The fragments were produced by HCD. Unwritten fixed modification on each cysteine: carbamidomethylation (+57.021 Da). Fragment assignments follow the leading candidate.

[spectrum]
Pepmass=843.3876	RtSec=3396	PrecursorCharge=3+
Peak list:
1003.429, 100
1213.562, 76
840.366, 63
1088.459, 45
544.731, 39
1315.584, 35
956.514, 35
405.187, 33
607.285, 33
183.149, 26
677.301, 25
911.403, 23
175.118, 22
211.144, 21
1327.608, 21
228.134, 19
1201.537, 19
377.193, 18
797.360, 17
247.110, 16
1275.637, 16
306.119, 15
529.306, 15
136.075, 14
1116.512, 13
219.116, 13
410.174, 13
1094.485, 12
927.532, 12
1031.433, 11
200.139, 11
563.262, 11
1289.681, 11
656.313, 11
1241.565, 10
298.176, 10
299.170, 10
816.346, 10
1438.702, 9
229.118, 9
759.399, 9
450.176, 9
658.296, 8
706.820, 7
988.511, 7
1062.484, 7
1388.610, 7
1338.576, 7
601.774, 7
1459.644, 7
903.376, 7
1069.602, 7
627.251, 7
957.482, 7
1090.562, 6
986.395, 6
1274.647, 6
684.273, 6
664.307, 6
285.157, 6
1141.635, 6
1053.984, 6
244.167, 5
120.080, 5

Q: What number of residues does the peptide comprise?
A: A total of 22 residues.

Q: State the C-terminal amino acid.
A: R (arginine).

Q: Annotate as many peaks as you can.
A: imm Y = 136.075, y1 = 175.118, internal PL-CO = 183.149, internal LN-CO = 200.139, internal PL = 211.144, internal LN = 228.134, internal GLN = 285.157, internal QGL = 299.170, b3 = 306.119, a4 = 377.193, b4 = 405.187, y3 = 450.176, b11^2 = 544.731, y4 = 563.262, y9^2 = 607.285, internal PPGCSQ = 627.251, b7 = 656.313, b13^2 = 658.296, y10^2 = 664.307, y5 = 677.301, b14^2 = 706.820, b8 = 816.346, y6 = 840.366, b9 = 903.376, y7-NH3 = 986.395, y7 = 1003.429, b10 = 1031.433, y18^2 = 1062.484, b11 = 1088.459, y8 = 1116.512, b12 = 1201.537, y9 = 1213.562, b13 = 1315.584, y10 = 1327.608

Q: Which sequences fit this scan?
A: (pyro)-QGHVPPGCSQGLNPLYYNLCDR
Assignment confidence: 0.99